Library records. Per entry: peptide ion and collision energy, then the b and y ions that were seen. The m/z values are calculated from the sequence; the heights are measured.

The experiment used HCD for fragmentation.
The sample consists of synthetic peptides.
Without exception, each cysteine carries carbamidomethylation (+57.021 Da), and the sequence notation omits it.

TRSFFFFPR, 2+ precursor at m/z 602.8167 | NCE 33
175.119; 357 <y1>
258.156; 224 <b2>
272.172; 340 <y2>
320.166; 25 <b5 2+>
345.188; 50 <b3>
357.192; 29 <y5 2+>
393.700; 22 <b6 2+>
419.240; 201 <y3>
467.235; 30 <b7 2+>
492.257; 39 <b4>
552.293; 161 <y8 2+>
566.309; 288 <y4>
639.325; 191 <b5>
713.377; 343 <y5>
786.393; 489 <b6>
860.445; 284 <y6>
933.462; 654 <b7>
947.477; 999 <y7>
1030.515; 111 <b8>

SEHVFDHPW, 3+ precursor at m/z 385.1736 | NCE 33
177.574; 15 <b3 2+>
205.097; 199 <y1>
217.082; 57 <b2>
220.108; 9 <y3 2+>
302.150; 999 <y2>
354.141; 406 <b3>
439.209; 28 <y3>
453.209; 101 <b4>
469.219; 37 <y7 2+>
554.236; 65 <y4>
600.278; 19 <b5>
701.304; 113 <y5>
715.305; 79 <b6>
800.373; 65 <y6>

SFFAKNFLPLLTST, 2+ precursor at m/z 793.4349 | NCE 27
120.066; 52 <y1>
207.098; 261 <y2>
235.108; 223 <b2>
308.145; 290 <y3>
382.176; 191 <b3>
421.229; 131 <y4>
421.713; 19 <b7 2+>
453.213; 107 <b4>
478.255; 130 <b8 2+>
526.782; 573 <b9 2+>
534.313; 24 <y5>
581.308; 60 <b5>
583.324; 264 <b10 2+>
631.366; 999 <y6>
639.866; 142 <b11 2+>
676.385; 69 <y12 2+>
690.390; 192 <b12 2+>
695.351; 65 <b6>
733.906; 15 <b13 2+>
744.450; 92 <y7>
842.420; 163 <b7>
955.504; 864 <b8>
1005.562; 15 <y9>
1052.556; 32 <b9>
1133.656; 29 <y10>
1165.641; 374 <b10>
1204.694; 32 <y11>
1278.724; 240 <b11>
1351.762; 36 <y12>
1379.772; 75 <b12>

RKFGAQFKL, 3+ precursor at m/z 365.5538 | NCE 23
132.102; 700 <y1>
216.640; 59 <b3 2+>
245.150; 47 <b4 2+>
260.197; 155 <y2>
268.166; 49 <y4 2+>
280.669; 129 <b5 2+>
285.203; 134 <b2>
303.684; 27 <y5 2+>
332.195; 17 <y6 2+>
344.698; 165 <b6 2+>
405.729; 28 <y7 2+>
407.265; 234 <y3>
418.232; 411 <b7 2+>
432.272; 107 <b3>
482.280; 999 <b8 2+>
489.293; 104 <b4>
535.324; 142 <y4>
560.330; 148 <b5>
606.361; 73 <y5>
663.382; 105 <y6>
688.389; 411 <b6>
810.451; 27 <y7>
835.457; 392 <b7>

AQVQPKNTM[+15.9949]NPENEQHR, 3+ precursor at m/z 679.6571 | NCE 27
175.119; 99 <y1>
200.103; 931 <b2>
299.171; 306 <b3>
312.178; 56 <y2>
342.165; 40 <y5 2+>
427.230; 119 <b4>
434.238; 20 <b8 2+>
440.236; 72 <y3>
455.212; 500 <y7 2+>
507.755; 31 <b9 2+>
512.234; 94 <y8 2+>
524.283; 23 <b5>
564.777; 75 <b10 2+>
569.279; 68 <y4>
585.751; 20 <y9 2+>
636.275; 32 <y10 2+>
683.322; 272 <y5>
693.297; 35 <y11 2+>
734.846; 25 <b13 2+>
757.344; 57 <y12 2+>
766.421; 18 <b7>
799.367; 37 <b14 2+>
805.871; 999 <y13 2+>
812.365; 87 <y6>
867.468; 22 <b8>
869.900; 218 <y14 2+>
909.417; 523 <y7>
919.434; 646 <y15 2+>
1014.504; 65 <b9>
1023.460; 146 <y8>
1128.547; 142 <b10>
1385.586; 24 <y11>

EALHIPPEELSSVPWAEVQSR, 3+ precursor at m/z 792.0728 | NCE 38
175.119; 146 <y1>
201.087; 29 <b2>
226.119; 67 <b4 2+>
262.151; 28 <y2>
390.210; 53 <y3>
451.230; 243 <b4>
486.749; 100 <y8 2+>
489.278; 157 <y4>
508.756; 17 <b9 2+>
564.314; 343 <b5>
618.321; 109 <y5>
689.358; 327 <y6>
744.378; 21 <y13 2+>
875.437; 170 <y7>
887.462; 92 <b8>
972.490; 999 <y8>
1016.505; 234 <b9>
1129.589; 18 <b10>
1158.590; 26 <y10>

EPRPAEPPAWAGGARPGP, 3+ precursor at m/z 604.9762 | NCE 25
116.071; 21 <y1>
173.092; 8 <y2>
227.103; 15 <b2>
270.145; 52 <y3>
277.656; 4 <y6 2+>
306.167; 8 <y7 2+>
340.672; 8 <b6 2+>
341.685; 59 <y8 2+>
383.204; 10 <b3>
389.198; 66 <b7 2+>
434.725; 128 <y9 2+>
437.725; 53 <b8 2+>
473.243; 99 <b9 2+>
497.283; 32 <y5>
518.770; 26 <y11 2+>
551.294; 45 <b5>
554.305; 178 <y6>
566.283; 354 <b10 2+>
567.296; 324 <y12 2+>
601.801; 420 <b11 2+>
611.326; 999 <y7>
630.312; 71 <b12 2+>
658.823; 17 <b13 2+>
680.336; 211 <b6>
682.363; 457 <y8>
694.341; 5 <b14 2+>
715.862; 6 <y15 2+>
772.392; 69 <b15 2+>
777.389; 30 <b7>
868.442; 100 <y9>
939.480; 34 <y10>
945.479; 308 <b9>
1036.532; 24 <y11>
1131.558; 31 <b10>
1133.585; 4 <y12>

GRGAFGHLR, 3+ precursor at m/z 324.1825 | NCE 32
175.119; 810 <y1>
213.135; 478 <y3 2+>
214.130; 97 <b2>
241.645; 90 <y4 2+>
271.151; 242 <b3>
288.203; 999 <y2>
342.188; 655 <b4>
425.262; 306 <y3>
457.259; 32 <y8 2+>
482.283; 527 <y4>
489.257; 93 <b5>
546.278; 339 <b6>
629.352; 69 <y5>

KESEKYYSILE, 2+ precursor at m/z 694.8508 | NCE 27
148.060; 259 <y1>
258.145; 67 <b2>
261.145; 999 <y2>
345.177; 39 <b3>
374.229; 36 <y3>
383.193; 5 <b6 2+>
461.261; 38 <y4>
464.724; 36 <b7 2+>
474.219; 94 <b4>
508.240; 114 <b8 2+>
564.782; 556 <b9 2+>
602.314; 118 <b5>
621.324; 494 <b10 2+>
624.324; 23 <y5>
765.378; 82 <b6>
787.387; 14 <y6>
915.482; 25 <y7>
928.441; 99 <b7>
1015.473; 101 <b8>
1044.525; 10 <y8>
1128.557; 381 <b9>
1131.557; 90 <y9>
1241.641; 39 <b10>
1260.599; 54 <y10>